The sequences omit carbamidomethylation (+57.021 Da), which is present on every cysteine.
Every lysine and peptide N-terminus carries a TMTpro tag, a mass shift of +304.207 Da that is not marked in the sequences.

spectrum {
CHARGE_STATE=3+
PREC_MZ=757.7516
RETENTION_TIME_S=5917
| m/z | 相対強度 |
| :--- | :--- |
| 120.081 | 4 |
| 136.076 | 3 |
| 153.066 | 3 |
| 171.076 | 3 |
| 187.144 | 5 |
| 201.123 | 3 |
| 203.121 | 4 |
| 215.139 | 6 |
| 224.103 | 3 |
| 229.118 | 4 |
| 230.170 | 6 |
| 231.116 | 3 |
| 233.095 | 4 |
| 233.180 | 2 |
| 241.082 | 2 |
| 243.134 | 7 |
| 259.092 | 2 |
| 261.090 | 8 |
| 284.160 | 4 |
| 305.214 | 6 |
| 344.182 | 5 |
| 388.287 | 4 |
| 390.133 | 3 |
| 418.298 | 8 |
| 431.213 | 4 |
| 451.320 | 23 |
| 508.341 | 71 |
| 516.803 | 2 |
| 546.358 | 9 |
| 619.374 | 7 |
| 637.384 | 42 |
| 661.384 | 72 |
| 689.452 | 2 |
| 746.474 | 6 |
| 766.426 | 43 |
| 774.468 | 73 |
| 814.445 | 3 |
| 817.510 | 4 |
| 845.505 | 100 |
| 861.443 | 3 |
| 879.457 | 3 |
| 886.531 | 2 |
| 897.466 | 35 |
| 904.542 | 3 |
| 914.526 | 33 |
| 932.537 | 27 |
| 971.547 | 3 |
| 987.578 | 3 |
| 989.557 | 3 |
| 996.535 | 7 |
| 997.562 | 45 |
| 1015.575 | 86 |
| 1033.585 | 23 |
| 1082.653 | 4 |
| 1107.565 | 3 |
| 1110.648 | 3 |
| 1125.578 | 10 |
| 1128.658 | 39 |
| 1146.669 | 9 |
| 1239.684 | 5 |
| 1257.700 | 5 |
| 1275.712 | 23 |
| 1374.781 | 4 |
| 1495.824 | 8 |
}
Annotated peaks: 451.32 = y1 +K; 508.34 = y2 +G; 637.38 = y3 +E; 766.43 = y4 +E; 897.47 = y5 +M; 996.54 = y6 +V; 1125.58 = y7 +E; 418.30 = b1 +L; 546.36 = b2 +Q; 661.38 = b3 +D; 774.47 = b4 +L; 845.51 = b5 +A; 932.54 = b6 +S; 1033.59 = b7 +T; 1146.67 = b8 +I; 1275.71 = b9 +E; 1374.78 = b10 +V; 619.37 = y3-H2O; 879.46 = y5-H2O; 1107.57 = y7-H2O; 914.53 = b6-H2O; 1015.58 = b7-H2O; 1128.66 = b8-H2O; 1257.70 = b9-H2O; 746.47 = a4; 817.51 = a5; 904.54 = a6; 187.14 = int. TI-CO; 201.12 = int. DL-CO; 203.12 = int. VM-CO; 215.14 = int. TI; 229.12 = int. DL; 231.12 = int. VM; 233.10 = int. ME-CO; 241.08 = int. EE-H2O; 243.13 = int. IE; 259.09 = int. EE; 261.09 = int. ME; 344.18 = int. TIE; 390.13 = int. MEE; 431.21 = int. STIE; 305.21 = tag ion
Suggested sequence: LQDLASTIEVMEEGK (0.99)
Mods: only the fixed ones | Formula: C86[13C]14H169N19[15N]4O33S | Mass error: +0.2 ppm | Share of listed intensity explained: 88% | Cleavages seen: 14 of 14 | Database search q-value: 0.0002 | Measured neutral mass: 2270.233 Da

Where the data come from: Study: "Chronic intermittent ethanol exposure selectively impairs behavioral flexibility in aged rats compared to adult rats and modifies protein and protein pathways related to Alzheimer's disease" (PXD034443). Material from Rattus norvegicus was analysed. Sample details: material: hippocampus; time: young adult (8 weeks old at start); tmt mix: ethanol gavage and water gavage rats; fraction: 24. Digestion: trypsin. Analysis was carried out on Q Exactive HF.